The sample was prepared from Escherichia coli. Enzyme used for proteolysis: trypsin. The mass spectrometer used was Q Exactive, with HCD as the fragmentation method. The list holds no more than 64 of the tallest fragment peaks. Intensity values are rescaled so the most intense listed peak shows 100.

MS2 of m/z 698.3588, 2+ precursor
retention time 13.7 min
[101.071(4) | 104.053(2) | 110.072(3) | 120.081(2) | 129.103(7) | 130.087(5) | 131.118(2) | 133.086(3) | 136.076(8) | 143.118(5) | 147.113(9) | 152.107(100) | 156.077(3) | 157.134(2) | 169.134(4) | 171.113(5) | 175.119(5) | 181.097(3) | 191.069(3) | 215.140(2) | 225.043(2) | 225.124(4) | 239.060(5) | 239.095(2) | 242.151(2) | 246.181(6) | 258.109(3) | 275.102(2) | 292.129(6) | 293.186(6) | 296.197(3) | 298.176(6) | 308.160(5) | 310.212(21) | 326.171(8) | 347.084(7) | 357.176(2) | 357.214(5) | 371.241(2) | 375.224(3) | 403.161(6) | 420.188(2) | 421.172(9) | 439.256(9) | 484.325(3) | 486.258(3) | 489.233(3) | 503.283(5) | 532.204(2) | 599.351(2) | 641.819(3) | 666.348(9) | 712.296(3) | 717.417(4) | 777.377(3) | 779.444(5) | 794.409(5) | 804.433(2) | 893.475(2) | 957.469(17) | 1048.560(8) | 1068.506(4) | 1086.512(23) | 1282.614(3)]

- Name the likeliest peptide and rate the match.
  LK(+68.03)EYQYQEVK [99%]

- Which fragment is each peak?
  101.07	imm Q
129.10	y1-H2O
130.09	y1-NH3
136.08	imm Y
147.11	y1
246.18	y2
293.19	b2-NH3
310.21	b2
357.18	b5-NH3++
357.21	y3-H2O
375.22	y3
403.16	int(EYQ-H2O)
420.19	int(QYQ)
421.17	int(EYQ)
439.26	b3
486.26	y4-NH3
489.23	int(K(+68.03)EY)
503.28	y4
641.82	y9++
666.35	y5
777.38	y6-NH3
794.41	y6
957.47	y7
1068.51	y8-H2O
1086.51	y8

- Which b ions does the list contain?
  b2 and b3.

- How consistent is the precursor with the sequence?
  From the calculated m/z, 698.3614, an error of -3.7 ppm follows.

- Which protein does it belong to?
  Threonine--tRNA ligase (thrS, Q8XE27), residues 285 to 294.